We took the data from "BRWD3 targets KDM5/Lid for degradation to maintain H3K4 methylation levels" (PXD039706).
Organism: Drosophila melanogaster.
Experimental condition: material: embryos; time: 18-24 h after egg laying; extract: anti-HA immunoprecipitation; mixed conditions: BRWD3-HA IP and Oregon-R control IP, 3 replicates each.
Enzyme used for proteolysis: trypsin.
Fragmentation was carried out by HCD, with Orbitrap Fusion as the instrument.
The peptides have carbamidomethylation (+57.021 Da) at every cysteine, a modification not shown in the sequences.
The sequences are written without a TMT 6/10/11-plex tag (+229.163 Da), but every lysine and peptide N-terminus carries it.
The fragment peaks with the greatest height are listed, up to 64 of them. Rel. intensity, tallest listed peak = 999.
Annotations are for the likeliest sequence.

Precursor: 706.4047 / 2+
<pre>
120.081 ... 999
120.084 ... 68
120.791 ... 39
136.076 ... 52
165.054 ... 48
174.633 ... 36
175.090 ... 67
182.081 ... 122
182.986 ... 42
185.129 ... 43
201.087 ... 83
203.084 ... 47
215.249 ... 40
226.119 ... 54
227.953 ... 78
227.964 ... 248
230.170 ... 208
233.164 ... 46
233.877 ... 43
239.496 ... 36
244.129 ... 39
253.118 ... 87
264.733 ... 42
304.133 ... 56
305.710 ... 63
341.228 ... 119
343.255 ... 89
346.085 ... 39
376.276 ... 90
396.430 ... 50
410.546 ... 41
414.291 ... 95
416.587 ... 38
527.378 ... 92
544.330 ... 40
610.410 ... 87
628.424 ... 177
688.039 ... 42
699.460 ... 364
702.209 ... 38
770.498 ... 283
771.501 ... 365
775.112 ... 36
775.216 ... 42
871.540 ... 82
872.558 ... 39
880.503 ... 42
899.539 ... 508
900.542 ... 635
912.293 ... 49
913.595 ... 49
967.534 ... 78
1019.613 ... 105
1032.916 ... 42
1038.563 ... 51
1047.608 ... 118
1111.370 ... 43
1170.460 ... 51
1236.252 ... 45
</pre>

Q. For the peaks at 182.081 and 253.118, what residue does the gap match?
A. Subtraction gives 71.037, which matches the residue mass of alanine (A) (71.037).

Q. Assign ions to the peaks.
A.
mz,ion
182.081,y1
253.118,y2
343.255,b1
414.291,b2
527.378,b3
628.424,b4
699.460,b5
770.498,b6
899.539,b7
610.410,b4-H2O
871.540,a7
185.129,internal-AL
201.087,internal-AE
226.119,internal-TAA-H2O
244.129,internal-TAA
120.081,imm F
136.076,imm Y
230.170,tag ion

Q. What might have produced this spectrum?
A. LALTAAEFLAY (99%)

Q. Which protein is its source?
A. V-type proton ATPase subunit B (Vha55, P31409), residues 257 to 267.

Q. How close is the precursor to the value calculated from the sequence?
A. Error in ppm: -0.9 (calculated m/z 706.4054).

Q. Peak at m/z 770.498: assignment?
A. m/z 770.498 represents b6, namely the first 6 residues (LALTAA), charge 1+.

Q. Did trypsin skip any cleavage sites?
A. No site was missed.